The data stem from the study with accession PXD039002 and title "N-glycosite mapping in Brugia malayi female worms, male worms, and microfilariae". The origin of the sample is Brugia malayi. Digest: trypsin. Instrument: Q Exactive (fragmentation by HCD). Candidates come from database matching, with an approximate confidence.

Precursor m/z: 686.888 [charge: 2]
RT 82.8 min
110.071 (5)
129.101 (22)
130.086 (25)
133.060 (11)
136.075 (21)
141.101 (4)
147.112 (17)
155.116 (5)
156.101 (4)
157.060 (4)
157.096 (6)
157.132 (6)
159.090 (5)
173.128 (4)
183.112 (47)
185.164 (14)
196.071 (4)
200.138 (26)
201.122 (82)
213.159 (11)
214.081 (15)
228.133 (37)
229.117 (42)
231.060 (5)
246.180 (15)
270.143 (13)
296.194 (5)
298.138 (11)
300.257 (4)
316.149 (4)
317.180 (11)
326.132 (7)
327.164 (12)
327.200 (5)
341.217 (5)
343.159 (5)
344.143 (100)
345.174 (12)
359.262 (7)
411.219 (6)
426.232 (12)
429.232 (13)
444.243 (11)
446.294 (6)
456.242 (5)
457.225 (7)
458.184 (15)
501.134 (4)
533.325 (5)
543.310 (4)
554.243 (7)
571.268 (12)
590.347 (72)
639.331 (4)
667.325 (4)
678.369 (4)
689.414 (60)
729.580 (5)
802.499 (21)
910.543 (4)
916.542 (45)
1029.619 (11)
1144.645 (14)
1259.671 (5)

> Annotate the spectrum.
147.11 (y1), 246.18 (y2), 359.26 (y3), 446.29 (y4), 533.33 (y5), 590.35 (y6), 689.41 (y7), 802.50 (y8), 916.54 (y9), 1029.62 (y10), 1144.65 (y11), 1259.67 (y12), 229.12 (b2), 344.14 (b3), 457.23 (b4), 571.27 (b5), 129.10 (y1-H2O), 130.09 (y1-NH3), 326.13 (b3-H2O), 554.24 (b5-NH3), 667.33 (b6-NH3), 201.12 (a2), 316.15 (a3), 429.23 (a4), 678.37 (parent-NH3^2+), 157.10 (internal VG), 185.16 (internal LV-CO), 200.14 (internal IN-CO), 213.16 (internal LV), 228.13 (internal IN), 231.06 (internal DD), 327.20 (internal NLV), 341.22 (internal INL), 343.16 (internal DIN), 345.17 (internal GSSL), 456.24 (internal DINL), 458.18 (internal DDIN)

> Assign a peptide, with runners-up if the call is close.
LDDINLVGSSLVK
Reliability: near certain, 99%
Other candidates: -

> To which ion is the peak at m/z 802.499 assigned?
The signal at m/z 802.499 corresponds to y8, namely the last 8 residues (LVGSSLVK), charge 1+.

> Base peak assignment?
m/z 344.143: b3, the first 3 residues (LDD), charge 1+.